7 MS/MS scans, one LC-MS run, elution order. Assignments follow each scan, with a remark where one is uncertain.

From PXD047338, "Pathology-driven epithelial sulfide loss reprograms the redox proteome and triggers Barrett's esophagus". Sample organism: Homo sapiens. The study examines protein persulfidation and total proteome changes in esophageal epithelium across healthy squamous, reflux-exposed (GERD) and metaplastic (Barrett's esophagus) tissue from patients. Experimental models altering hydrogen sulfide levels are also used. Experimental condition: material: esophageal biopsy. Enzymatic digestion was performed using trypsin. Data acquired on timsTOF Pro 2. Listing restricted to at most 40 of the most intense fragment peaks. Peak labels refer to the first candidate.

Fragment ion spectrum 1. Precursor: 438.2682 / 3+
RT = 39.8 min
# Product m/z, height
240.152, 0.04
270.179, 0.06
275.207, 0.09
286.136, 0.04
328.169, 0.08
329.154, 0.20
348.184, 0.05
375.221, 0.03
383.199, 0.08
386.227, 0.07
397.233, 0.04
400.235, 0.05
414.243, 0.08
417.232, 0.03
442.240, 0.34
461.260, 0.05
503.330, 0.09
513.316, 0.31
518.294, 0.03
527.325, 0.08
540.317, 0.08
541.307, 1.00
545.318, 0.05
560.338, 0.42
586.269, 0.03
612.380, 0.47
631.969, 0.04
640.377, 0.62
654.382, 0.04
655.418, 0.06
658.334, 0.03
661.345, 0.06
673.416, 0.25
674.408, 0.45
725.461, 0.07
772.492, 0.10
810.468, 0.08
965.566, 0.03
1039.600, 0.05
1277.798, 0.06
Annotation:
* 275.207 = y2 +KK
* 560.338 = y5 +GVE
* 673.416 = y6 +L
* 772.492 = y7 +V
* 329.154 = b3 +GRD
* 442.240 = b4 +I
* 541.307 = b5 +V
* 640.377 = b6 +V
* 810.468 = b8 +LG
* 655.418 = y6-H2O
* 397.233 = b8-NH3 2+
* 414.243 = a4
* 513.316 = a5
* 612.380 = a6
* 270.179 = VLG internal
* 286.136 = GVE internal
Sequence: GRDIVVLGVEKK
Assignment confidence: almost certain
Other contenders: n/a
Elemental formula: C58H105N17O17
Precursor error: -3.5 ppm
Protein: Proteasome subunit alpha type-7 (PSMA7, O14818)
Neutral mass: 1311.783 Da

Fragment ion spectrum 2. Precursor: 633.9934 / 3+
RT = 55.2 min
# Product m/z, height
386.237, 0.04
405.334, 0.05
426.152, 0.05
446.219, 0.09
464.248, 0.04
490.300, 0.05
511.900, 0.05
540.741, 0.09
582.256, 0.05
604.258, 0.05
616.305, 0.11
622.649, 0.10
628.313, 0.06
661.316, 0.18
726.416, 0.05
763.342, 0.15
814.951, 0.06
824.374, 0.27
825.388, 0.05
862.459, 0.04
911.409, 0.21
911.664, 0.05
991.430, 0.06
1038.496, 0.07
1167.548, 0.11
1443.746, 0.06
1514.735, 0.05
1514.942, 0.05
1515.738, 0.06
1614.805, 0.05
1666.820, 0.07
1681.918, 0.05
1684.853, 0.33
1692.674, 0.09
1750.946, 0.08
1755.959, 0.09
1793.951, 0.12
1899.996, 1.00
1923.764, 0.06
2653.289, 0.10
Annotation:
* 763.342 = y7
* 446.219 = y8 2+ +K
* 1038.496 = y9 +F
* 1167.548 = y10 +E
* 1514.735 = y13 +AYI
* 1684.853 = y15 +GI
* 386.237 = b4
* 862.459 = b8
* 1666.820 = y15-H2O
* 628.313 = precursor-NH3 3+
* 1515.738 = y13 isotope
Sequence: SKGIAYIEFKTEADAEK
Assignment confidence: highly likely
Other contenders: n/a
Elemental formula: C85H134N20O29
Precursor error: -2.2 ppm
Protein: Nucleolin (NCL, P19338)
Neutral mass: 1898.958 Da

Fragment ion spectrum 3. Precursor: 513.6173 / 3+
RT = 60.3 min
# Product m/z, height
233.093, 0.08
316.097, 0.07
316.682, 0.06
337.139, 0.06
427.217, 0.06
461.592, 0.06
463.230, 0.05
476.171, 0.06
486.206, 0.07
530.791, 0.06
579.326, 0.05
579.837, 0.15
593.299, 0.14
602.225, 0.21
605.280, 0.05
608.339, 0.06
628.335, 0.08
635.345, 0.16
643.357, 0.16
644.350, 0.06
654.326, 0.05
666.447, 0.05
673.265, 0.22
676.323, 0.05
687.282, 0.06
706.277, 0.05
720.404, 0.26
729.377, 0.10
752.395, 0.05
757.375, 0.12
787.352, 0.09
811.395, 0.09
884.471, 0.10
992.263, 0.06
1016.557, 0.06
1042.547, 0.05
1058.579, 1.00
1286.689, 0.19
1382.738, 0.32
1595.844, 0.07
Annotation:
* 316.682 = y5 2+
* 1058.579 = y9
* 579.326 = y10 2+ +V
* 643.357 = y11 2+ +Q
* 1382.738 = y12 +P
* 461.592 = y12 3+
* 720.404 = y13 2+ +G
* 427.217 = PLSE internal
Sequence: VGPQVPLSEPGFRR
Assignment confidence: highly likely
Other contenders: n/a
Elemental formula: C69H111N21O19
Precursor error: -4.2 ppm
Protein: Epidermal growth factor receptor kinase substrate 8-like protein 2 (EPS8L2, Q9H6S3)
Neutral mass: 1537.830 Da

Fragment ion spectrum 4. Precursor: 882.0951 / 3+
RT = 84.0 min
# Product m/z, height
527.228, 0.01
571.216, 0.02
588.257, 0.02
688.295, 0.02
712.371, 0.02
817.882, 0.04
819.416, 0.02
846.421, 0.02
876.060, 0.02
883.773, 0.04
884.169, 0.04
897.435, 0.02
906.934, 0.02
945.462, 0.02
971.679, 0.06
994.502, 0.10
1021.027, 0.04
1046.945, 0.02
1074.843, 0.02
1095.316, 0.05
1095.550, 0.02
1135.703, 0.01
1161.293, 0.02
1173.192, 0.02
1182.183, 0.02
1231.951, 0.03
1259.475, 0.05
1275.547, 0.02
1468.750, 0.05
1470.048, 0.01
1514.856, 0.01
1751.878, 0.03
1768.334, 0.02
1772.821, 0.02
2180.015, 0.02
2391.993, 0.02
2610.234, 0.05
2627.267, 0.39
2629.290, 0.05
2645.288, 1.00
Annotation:
* 712.371 = y5
* 994.502 = y8 +PGQ
* 1095.550 = y9 +T
* 1468.750 = y12 +PLY
Sequence: QGNGTFVQTDKPLYTPGQQVYFR
Assignment confidence: about even
Other contenders: n/a
Neutral mass: 2643.263 Da

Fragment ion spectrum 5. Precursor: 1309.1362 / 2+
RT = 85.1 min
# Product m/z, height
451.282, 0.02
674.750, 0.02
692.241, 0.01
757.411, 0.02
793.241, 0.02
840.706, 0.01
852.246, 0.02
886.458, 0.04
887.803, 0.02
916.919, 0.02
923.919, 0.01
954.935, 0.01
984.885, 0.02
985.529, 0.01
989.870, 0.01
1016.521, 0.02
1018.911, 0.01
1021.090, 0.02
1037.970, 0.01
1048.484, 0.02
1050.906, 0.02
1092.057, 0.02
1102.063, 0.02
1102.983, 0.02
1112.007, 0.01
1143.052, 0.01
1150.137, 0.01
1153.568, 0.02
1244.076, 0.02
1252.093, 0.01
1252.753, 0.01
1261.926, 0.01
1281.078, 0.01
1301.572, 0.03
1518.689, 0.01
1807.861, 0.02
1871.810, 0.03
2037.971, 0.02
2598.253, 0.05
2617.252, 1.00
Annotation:
* 757.411 = y7
* 886.458 = y8 +E
* 985.529 = y9 +V
* 1244.076 = y24-NH3 2+
* 2617.252 = precursor
Sequence: IQSSPM[+15.9949]TVISEGEGEAVEPVDSIAR
Assignment confidence: about even
Other contenders: n/a
Neutral mass: 2616.258 Da

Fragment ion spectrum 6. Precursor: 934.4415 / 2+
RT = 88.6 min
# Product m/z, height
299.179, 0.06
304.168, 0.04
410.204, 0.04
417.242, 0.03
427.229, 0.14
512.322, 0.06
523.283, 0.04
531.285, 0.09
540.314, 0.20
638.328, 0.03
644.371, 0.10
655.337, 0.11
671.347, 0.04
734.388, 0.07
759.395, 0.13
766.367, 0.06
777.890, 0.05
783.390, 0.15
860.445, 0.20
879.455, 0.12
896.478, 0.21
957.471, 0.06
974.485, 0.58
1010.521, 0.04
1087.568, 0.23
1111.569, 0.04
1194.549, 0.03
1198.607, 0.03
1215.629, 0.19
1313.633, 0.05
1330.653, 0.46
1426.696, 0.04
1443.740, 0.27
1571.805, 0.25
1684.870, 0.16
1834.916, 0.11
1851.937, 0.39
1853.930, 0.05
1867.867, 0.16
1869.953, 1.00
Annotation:
* 734.388 = y6
* 1867.867 = precursor
Sequence: FEGVELNTDEPPM[+15.9949]VFK
Assignment confidence: about even
Other contenders: n/a
Neutral mass: 1866.868 Da

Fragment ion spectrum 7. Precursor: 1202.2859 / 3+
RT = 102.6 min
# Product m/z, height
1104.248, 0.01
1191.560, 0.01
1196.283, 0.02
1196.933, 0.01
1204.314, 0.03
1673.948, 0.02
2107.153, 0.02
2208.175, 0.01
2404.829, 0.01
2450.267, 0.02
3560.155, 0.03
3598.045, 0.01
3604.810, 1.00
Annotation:
* 2107.153 = b20
* 2208.175 = b21 +T
* 1196.283 = precursor-H2O 3+
* 3604.810 = precursor
Sequence: LKPAFIKPYGTVTAANSSFLTDGASAM[+15.9949]LIM[+15.9949]AEEK
Assignment confidence: about even
Other contenders: n/a
Neutral mass: 3603.836 Da